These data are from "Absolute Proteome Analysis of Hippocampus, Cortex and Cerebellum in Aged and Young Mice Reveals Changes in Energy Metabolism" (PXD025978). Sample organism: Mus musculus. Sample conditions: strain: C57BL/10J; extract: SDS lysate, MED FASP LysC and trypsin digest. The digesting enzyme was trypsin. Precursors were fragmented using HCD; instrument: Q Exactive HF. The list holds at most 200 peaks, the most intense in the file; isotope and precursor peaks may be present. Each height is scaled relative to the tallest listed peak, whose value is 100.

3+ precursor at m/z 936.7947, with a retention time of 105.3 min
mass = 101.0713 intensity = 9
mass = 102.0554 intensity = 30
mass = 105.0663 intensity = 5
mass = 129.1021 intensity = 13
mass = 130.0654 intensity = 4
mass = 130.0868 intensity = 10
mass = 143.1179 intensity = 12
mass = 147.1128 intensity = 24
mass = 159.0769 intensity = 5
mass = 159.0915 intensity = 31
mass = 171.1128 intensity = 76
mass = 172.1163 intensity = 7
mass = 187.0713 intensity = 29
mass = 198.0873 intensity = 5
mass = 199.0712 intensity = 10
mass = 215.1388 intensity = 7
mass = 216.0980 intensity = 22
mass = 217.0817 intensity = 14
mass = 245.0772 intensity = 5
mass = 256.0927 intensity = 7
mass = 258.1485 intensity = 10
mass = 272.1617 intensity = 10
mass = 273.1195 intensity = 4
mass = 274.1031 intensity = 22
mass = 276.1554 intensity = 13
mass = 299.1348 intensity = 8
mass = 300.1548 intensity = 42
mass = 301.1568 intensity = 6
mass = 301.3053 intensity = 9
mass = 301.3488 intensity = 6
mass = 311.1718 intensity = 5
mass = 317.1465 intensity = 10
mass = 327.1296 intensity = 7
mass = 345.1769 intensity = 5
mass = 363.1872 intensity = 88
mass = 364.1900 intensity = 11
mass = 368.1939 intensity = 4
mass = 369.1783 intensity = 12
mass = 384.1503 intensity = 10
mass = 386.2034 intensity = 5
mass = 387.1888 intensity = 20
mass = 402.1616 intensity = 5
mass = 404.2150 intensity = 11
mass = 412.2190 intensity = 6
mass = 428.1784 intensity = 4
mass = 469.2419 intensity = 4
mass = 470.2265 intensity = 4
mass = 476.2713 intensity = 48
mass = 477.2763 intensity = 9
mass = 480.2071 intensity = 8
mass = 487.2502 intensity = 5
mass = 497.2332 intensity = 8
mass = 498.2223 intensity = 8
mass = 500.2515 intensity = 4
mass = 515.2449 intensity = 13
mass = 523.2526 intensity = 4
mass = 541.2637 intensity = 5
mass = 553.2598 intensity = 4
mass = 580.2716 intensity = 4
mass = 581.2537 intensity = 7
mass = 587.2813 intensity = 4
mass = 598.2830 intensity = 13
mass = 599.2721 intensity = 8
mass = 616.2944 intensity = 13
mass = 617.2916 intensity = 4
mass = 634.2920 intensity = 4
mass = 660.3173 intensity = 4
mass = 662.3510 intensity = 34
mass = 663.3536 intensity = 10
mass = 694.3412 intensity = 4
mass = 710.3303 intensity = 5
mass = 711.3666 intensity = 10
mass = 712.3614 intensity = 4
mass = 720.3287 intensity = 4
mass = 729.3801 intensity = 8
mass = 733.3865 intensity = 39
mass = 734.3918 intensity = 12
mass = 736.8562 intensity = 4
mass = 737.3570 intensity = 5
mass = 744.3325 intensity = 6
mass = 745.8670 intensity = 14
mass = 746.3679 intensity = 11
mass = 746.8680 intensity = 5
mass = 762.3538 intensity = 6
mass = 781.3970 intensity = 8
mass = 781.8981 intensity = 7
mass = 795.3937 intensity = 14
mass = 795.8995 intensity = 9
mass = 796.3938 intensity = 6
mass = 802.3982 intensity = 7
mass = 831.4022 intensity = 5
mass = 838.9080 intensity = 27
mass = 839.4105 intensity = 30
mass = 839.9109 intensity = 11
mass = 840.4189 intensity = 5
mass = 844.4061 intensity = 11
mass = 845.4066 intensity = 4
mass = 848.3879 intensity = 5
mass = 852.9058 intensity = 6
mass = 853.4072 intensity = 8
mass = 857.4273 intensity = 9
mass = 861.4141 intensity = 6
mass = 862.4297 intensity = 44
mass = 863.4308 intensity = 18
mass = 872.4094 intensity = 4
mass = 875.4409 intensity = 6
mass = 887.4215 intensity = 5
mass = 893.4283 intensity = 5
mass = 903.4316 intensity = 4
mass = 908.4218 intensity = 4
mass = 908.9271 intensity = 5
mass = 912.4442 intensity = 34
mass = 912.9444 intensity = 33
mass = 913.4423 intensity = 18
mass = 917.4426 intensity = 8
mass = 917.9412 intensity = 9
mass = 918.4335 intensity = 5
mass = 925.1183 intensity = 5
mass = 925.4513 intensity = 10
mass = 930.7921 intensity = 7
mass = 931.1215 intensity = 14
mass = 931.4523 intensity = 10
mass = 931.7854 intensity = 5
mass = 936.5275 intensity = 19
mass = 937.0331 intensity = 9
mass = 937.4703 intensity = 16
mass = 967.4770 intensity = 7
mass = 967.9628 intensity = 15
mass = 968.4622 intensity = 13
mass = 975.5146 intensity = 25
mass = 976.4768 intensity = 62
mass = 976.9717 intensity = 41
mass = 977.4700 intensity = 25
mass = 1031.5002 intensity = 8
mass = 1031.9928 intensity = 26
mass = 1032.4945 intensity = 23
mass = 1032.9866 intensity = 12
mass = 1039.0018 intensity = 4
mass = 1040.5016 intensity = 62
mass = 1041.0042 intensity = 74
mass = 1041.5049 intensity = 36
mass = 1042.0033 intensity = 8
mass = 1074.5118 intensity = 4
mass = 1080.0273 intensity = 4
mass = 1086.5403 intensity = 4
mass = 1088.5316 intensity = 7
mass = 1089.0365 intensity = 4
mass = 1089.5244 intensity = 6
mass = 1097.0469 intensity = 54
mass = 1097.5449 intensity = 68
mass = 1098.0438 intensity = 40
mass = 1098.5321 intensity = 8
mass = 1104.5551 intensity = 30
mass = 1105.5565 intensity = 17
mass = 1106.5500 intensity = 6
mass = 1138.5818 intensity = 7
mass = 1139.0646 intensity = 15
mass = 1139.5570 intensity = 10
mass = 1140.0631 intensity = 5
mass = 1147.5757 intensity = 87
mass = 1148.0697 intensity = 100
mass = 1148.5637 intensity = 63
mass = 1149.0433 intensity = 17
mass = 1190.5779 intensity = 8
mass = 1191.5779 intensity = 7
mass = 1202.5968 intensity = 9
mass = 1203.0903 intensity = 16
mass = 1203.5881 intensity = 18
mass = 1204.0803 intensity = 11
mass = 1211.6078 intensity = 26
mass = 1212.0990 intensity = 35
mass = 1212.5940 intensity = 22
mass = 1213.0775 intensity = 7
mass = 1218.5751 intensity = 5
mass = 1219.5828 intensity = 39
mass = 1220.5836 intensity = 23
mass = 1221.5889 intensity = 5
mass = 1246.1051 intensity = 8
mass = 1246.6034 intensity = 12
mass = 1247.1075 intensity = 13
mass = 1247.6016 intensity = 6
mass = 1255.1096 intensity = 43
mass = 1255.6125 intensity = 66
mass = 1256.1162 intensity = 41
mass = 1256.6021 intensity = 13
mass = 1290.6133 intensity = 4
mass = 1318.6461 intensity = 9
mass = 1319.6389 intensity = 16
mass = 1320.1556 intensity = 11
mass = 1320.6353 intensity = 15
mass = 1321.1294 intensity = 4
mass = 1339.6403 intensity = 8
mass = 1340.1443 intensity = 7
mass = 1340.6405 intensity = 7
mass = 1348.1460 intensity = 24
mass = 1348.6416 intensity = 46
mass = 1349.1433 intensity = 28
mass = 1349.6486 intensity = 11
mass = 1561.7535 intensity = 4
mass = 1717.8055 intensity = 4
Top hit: LGESQTLQQFSRDVDEIEAWISEK, 0.99
Molecular formula: C122H190N32O44
Calculated mass: 2807.3614 Da
Precursor mass error: +0.3 ppm
Explained intensity: 86%
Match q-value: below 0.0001
Protein: Spectrin alpha chain, non-erythrocytic 1 (Sptan1, P16546)
Taxon: Mus musculus
Assignments: 147.11 = y1; 276.16 = y2; 363.19 = y3; 476.27 = y4; 662.35 = y5; 733.39 = y6; 862.43 = y7; 975.51 = y8; 1104.56 = y9; 1318.65 = y11; 838.91 = y14^2; 912.44 = y15^2; 976.48 = y16^2; 1040.50 = y17^2; 1097.05 = y18^2; 1147.58 = y19^2; 1211.61 = y20^2; 1255.11 = y21^2; 1319.64 = y22^2; 1348.15 = y23^2; 171.11 = b2; 300.15 = b3; 387.19 = b4; 515.24 = b5; 616.29 = b6; 729.38 = b7; 857.43 = b8; 1219.58 = b11; 745.87 = b13^2; 795.39 = b14^2; 852.91 = b15^2; 917.44 = b16^2; 129.10 = y1-18; 130.09 = y1-17; 258.15 = y2-18; 345.18 = y3-18; 1086.54 = y9-18; 903.43 = y15-18^2; 967.96 = y16-17^2; 1031.50 = y17-18^2; 1031.99 = y17-17^2; 1088.53 = y18-17^2; 1139.06 = y19-17^2; 1202.60 = y20-18^2; 1203.09 = y20-17^2; 1246.11 = y21-18^2; 1339.64 = y23-17^2; 369.18 = b4-18; 497.23 = b5-18; 498.22 = b5-17; 598.28 = b6-18; 599.27 = b6-17; 711.37 = b7-18; 967.48 = b9-18; 736.86 = b13-18^2; 737.36 = b13-17^2; 908.42 = b16-18^2; 908.93 = b16-17^2; 143.12 = a2; 272.16 = a3; 487.25 = a5; 930.79 = parent-18^3; 159.08 = int(GE-28); 187.07 = int(GE); 198.09 = int(SQ-18); 199.07 = int(ES-18); 215.14 = int(TL); 216.10 = int(SQ); 217.08 = int(ES); 245.08 = int(DE); 256.09 = int(GES-18); 274.10 = int(GES); 299.13 = int(SQT-18); 317.15 = int(SQT); 402.16 = int(GESQ); 500.25 = int(IEAW); 101.07 = Imm-Q; 102.06 = Imm-E; 159.09 = Imm-W; 172.12 = b2 13C; 301.16 = b3 13C; 364.19 = y3 13C; 477.28 = y4 13C; 663.35 = y5 13C; 734.39 = y6 13C; 746.37 = b13^2 13C; 746.87 = b13^2 13C2; 795.90 = b14^2 13C; 796.39 = b14^2 13C2; 839.41 = y14^2 13C; 839.91 = y14^2 13C2; 840.42 = y14^2 13C3; 853.41 = b15^2 13C; 863.43 = y7 13C; 912.94 = y15^2 13C; 913.44 = y15^2 13C2; 917.94 = b16^2 13C; 931.12 = parent-18^3 13C; 931.45 = parent-18^3 13C2; 931.79 = parent-18^3 13C3; 968.46 = y16-17^2 13C; 976.97 = y16^2 13C; 977.47 = y16^2 13C2; 1032.49 = y17-17^2 13C; 1041.00 = y17^2 13C; 1041.50 = y17^2 13C2; 1042.00 = y17^2 13C3; 1089.04 = y18-17^2 13C; 1097.54 = y18^2 13C; 1098.04 = y18^2 13C2; 1105.56 = y9 13C; 1106.55 = y9 13C2; 1139.56 = y19-17^2 13C; 1140.06 = y19-17^2 13C2; 1148.07 = y19^2 13C; 1148.56 = y19^2 13C2; 1203.59 = y20-17^2 13C; 1204.08 = y20-17^2 13C2; 1212.10 = y20^2 13C; 1212.59 = y20^2 13C2; 1220.58 = b11 13C; 1221.59 = b11 13C2; 1246.60 = y21-18^2 13C; 1247.11 = y21-18^2 13C2; 1247.60 = y21-18^2 13C3; 1255.61 = y21^2 13C; 1256.12 = y21^2 13C2; 1340.14 = y23-17^2 13C; 1340.64 = y23-17^2 13C2; 1348.64 = y23^2 13C; 1349.14 = y23^2 13C2; 1349.65 = y23^2 13C3